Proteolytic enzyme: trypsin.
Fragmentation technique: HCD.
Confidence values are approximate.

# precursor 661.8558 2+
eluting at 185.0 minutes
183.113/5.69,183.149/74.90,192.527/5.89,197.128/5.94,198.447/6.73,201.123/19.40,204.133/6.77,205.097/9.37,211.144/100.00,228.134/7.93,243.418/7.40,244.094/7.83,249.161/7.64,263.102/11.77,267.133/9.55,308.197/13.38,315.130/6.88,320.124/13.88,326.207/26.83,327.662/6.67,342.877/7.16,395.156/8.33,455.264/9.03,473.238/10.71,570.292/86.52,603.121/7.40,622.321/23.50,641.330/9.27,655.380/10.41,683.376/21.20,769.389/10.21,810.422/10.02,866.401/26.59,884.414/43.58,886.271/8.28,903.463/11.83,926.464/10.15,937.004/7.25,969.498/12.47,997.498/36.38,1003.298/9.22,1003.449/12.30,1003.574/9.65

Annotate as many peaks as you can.
326.21 -> y3; 244.09 -> b2; 315.13 -> b3; 622.32 -> b6; 769.39 -> b7; 884.41 -> b8; 997.50 -> b9; 211.14 -> y2-H2O; 308.20 -> y3-H2O; 683.38 -> y6-H2O; 395.16 -> b4-NH3; 866.40 -> b8-H2O; 969.50 -> a9; 455.26 -> int(PPLF); 473.24 -> int(PLFD); 570.29 -> int(PPLFD)

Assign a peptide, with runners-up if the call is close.
#1 QDAPPLFDIPLP (confidence 0.99)

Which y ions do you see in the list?
y3.

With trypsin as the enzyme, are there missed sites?
The peptide contains none.